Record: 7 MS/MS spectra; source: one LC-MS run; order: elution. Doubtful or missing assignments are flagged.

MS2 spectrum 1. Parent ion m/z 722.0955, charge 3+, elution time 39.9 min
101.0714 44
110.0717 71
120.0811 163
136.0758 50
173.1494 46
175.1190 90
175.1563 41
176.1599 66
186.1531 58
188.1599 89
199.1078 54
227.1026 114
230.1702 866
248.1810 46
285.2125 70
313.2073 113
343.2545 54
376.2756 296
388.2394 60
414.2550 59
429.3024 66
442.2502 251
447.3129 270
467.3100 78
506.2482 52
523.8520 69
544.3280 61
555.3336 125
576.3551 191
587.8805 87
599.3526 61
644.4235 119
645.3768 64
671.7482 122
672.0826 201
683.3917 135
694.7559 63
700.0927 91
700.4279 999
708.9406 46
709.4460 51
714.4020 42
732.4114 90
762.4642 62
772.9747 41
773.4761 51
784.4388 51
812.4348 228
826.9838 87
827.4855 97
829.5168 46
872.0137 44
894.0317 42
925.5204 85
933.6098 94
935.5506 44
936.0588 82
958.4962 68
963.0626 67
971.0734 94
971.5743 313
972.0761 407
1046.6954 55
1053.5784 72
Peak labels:
  376.28 y1 +K[+229.1629]
  447.31 y2 +A
  576.36 y3 +E
  933.61 y4 +K[+229.1629]
  467.31 y4++
  1046.70 y5 +L
  523.85 y5++
  587.88 y6++ +Q
  644.42 y7++ +I
  708.94 y8++ +E
  772.97 y9++ +Q
  829.52 y10++ +L
  894.03 y11++ +E
  506.25 b2 +[+229.1629]-M[+15.9949]E
  429.30 y2-H2O
  700.43 y8-NH3++
  442.25 b2-CH4SO
  555.33 b3-CH4SO
  683.39 b4-CH4SO
  812.43 b5-CH4SO
  925.52 b6-CH4SO
  1053.58 b7-CH4SO
  101.07 Imm-Q
  230.17 intact tag
  709.45 y8++ isotope
  773.48 y9++ isotope
Putative peptide: [+229.1629]-M[+15.9949]ELQEIQLK[+229.1629]EAK[+229.1629] picked at isotope +1 [low] or [+229.1629]-M[+15.9949]EIQEIQLK[+229.1629]EAK[+229.1629] picked at isotope +1 [low]

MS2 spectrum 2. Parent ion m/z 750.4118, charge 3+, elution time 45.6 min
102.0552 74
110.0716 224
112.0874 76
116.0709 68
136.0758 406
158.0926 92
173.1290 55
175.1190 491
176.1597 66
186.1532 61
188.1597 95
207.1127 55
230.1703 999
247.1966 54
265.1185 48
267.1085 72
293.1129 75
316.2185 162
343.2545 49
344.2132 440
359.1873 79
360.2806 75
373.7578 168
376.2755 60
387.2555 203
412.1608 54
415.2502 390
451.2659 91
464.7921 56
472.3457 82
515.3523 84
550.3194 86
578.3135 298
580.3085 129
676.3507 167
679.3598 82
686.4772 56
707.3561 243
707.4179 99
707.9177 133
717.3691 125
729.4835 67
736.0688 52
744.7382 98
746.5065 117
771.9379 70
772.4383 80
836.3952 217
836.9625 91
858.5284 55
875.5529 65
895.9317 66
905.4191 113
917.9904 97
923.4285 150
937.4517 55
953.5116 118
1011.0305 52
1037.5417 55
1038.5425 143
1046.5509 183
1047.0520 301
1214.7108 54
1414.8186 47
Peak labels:
  175.12 y1 +R
  746.51 y4 +TLK[+229.1629]
  373.76 y4++
  875.55 y5 +E
  707.42 y10++
  771.94 y11++ +E
  917.99 y13++ +YE
  953.51 y14++ +A
  344.21 b1 +[+229.1629]-N
  415.25 b2 +A
  578.31 b3 +Y
  707.36 b4 +E
  836.40 b5 +E
  923.43 b6 +S
  158.09 y1-NH3
  515.35 y2-NH3
  729.48 y4-NH3
  858.53 y5-NH3
  905.42 b6-H2O
  316.22 a1
  387.26 a2
  550.32 a3
  679.36 a4
  744.74 parent-NH3+++
  265.12 internal YE-CO
  293.11 internal YE
  102.06 Imm-E
  112.09 Imm-R-NH3
  136.08 Imm-Y
  230.17 intact tag
  707.92 y10++ isotope
  772.44 y11++ isotope
Putative peptide: [+229.1629]-NAYEESLD[-18.0106]QLETLK[+229.1629]R [medium]

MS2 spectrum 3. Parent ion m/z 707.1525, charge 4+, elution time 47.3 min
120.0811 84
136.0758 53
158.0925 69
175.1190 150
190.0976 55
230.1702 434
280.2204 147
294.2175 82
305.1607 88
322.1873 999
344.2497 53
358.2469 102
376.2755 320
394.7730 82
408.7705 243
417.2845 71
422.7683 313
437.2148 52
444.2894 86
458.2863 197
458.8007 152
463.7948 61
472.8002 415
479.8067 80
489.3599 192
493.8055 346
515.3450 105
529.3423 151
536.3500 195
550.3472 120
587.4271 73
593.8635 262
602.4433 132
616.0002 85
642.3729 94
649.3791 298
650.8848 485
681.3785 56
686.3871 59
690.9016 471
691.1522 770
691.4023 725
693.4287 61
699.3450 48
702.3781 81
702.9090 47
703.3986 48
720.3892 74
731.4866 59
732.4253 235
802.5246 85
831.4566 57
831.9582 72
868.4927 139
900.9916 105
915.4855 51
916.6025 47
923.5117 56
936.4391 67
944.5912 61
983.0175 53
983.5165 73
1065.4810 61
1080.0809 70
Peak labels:
  376.28 y1 +K[+229.1629]
  489.36 y2 +I
  602.44 y3 +I
  731.49 y4 +E
  802.52 y5 +A
  732.43 y10++
  587.43 b1 +[+229.1629]-K[+229.1629]
  294.22 b1++
  358.25 b2++ +Q
  422.77 b3++ +E
  458.29 b4++ +A
  493.81 b5++ +A
  550.35 b6++ +I
  681.38 b8++ +M[+15.9949]D
  642.37 y9-NH3++
  690.90 parent-CH4SO++++
  136.08 Imm-Y
  230.17 intact tag
  691.15 parent-CH4SO++++ isotope
  691.40 parent-CH4SO++++ 2nd isotope
Putative peptide: [+229.1629]-K[+229.1629]QEAAIM[+15.9949]DYNRDIAEIIK[+229.1629] picked at isotope +1 [high]

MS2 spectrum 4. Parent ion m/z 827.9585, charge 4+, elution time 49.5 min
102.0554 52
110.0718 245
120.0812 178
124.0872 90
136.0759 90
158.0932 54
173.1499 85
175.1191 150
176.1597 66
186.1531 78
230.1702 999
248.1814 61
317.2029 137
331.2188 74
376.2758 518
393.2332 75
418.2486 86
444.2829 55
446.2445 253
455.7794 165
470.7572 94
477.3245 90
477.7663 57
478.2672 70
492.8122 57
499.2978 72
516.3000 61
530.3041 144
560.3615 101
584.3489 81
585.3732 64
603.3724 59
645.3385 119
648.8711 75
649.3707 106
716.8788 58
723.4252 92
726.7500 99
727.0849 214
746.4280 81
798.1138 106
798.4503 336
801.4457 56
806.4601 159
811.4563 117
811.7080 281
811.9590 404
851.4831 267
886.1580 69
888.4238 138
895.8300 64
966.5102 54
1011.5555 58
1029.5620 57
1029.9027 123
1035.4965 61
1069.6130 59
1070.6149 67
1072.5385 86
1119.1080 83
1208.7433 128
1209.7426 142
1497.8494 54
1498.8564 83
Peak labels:
  376.28 y1 +K[+229.1629]
  477.32 y2 +T
  801.45 y10++
  331.22 b1 +[+229.1629]-T
  516.30 b3 +NA
  645.34 b4 +E
  888.42 b6 +NE
  1035.50 b7 +F
  726.75 b13+++
  798.11 b15+++ +VD
  560.36 y3-CH4SO
  723.43 y4-CH4SO
  851.48 y6-CH4SO
  966.51 y7-CH4SO
  811.46 parent-CH4SO++++
  102.06 Imm-E
  120.08 Imm-F
  136.08 Imm-Y
  230.17 intact tag
  727.08 b13+++ isotope
  798.45 b15+++ isotope
  811.71 parent-CH4SO++++ isotope
  811.96 parent-CH4SO++++ 2nd isotope
Putative peptide: [+229.1629]-TNAENEFVTIK[+229.1629]K[+229.1629]DVDGAYM[+15.9949]TK[+229.1629] picked at isotope +2 [high]

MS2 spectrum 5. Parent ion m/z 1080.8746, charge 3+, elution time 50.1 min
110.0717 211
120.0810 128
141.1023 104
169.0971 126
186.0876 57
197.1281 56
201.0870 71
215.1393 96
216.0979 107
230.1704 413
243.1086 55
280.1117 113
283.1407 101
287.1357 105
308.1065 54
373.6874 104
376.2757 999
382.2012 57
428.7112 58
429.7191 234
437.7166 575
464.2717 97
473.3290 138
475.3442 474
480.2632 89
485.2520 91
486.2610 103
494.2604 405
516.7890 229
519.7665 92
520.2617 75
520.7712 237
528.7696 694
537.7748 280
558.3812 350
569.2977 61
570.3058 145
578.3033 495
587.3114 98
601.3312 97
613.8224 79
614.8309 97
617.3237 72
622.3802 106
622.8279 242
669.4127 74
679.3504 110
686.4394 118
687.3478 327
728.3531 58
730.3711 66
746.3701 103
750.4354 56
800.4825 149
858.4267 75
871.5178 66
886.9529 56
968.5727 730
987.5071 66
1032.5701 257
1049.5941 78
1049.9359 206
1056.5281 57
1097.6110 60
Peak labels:
  376.28 y1 +K[+229.1629]
  475.34 y2 +V
  622.38 y3 +M[+15.9949]
  750.44 y4 +Q
  1032.57 y7 +PAN
  516.79 y7++
  464.27 b2 +[+229.1629]-AY
  617.32 b3 +H[+15.9949]
  746.37 b4 +E
  373.69 b4++
  437.72 b5++ +Q
  987.51 b6 +L
  494.26 b6++
  537.77 b7++ +S
  587.31 b8++ +V
  622.83 b9++ +A
  687.35 b10++ +E
  886.95 b14++
  558.38 y3-CH4SO
  686.44 y4-CH4SO
  800.48 y5-CH4SO
  871.52 y6-CH4SO
  968.57 y7-CH4SO
  1097.61 y8-CH4SO
  728.35 b4-H2O
  428.71 b5-H2O++
  485.25 b6-H2O++
  1056.53 b7-H2O
  528.77 b7-H2O++
  578.30 b8-H2O++
  613.82 b9-H2O++
  141.10 internal PA-CO
  169.10 internal PA
  186.09 internal NA
  197.13 internal IT-H2O
  201.09 internal AE
  215.14 internal IT
  216.10 internal TN
  243.11 internal NQ
  280.11 internal C[+57.0215]F-CO
  283.14 internal PAN
  287.14 internal TNA
  308.11 internal C[+57.0215]F
  110.07 Imm-H
  120.08 Imm-F
  230.17 intact tag
Putative peptide: [+229.1629]-AYH[+15.9949]EQLSVAEITNAC[+57.0215]FEPANQM[+15.9949]VK[+229.1629] [medium]

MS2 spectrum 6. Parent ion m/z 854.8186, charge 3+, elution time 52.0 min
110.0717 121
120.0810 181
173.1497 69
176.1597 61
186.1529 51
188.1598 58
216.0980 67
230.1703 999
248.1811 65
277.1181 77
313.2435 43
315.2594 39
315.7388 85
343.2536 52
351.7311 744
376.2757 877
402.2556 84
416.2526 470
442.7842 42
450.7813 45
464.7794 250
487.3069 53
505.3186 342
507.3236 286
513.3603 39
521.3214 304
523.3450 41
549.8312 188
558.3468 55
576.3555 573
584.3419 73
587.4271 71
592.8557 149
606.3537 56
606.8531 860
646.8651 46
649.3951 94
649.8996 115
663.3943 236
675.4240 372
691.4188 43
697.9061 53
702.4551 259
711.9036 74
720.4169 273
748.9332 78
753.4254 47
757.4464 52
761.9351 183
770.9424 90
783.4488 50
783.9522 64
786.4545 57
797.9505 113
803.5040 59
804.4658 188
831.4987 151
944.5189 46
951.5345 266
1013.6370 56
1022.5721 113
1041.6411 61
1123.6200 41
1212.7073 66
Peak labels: nothing assigned
Putative peptide: no confident match

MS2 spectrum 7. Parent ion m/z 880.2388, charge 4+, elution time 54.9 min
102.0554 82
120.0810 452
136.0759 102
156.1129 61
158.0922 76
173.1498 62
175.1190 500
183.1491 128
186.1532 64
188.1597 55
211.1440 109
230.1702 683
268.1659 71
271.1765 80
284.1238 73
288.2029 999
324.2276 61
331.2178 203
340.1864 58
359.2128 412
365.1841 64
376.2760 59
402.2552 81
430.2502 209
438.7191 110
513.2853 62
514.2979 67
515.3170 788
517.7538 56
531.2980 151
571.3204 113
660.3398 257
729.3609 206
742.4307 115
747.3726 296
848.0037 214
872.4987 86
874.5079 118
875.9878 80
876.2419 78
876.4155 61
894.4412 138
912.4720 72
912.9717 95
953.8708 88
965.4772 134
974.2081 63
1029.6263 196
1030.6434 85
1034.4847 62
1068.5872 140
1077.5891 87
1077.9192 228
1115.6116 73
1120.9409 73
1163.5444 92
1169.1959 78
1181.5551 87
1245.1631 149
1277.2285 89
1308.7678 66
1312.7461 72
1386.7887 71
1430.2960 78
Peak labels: nothing assigned
Putative peptide: no confident match

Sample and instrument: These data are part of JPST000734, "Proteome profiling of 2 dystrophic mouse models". The sample analysed here came from Mus musculus. Experimental condition: strain: C57BL/6 background; material: tibialis anterior muscle; health: mixed: healthy and Duchenne muscular dystrophy models; multiplexed genotypes: wild type, mdx, mdx52 (3 mice each); fraction: IEF fraction 68. The peptides result from digestion with trypsin. Instrument: Q Exactive, HCD.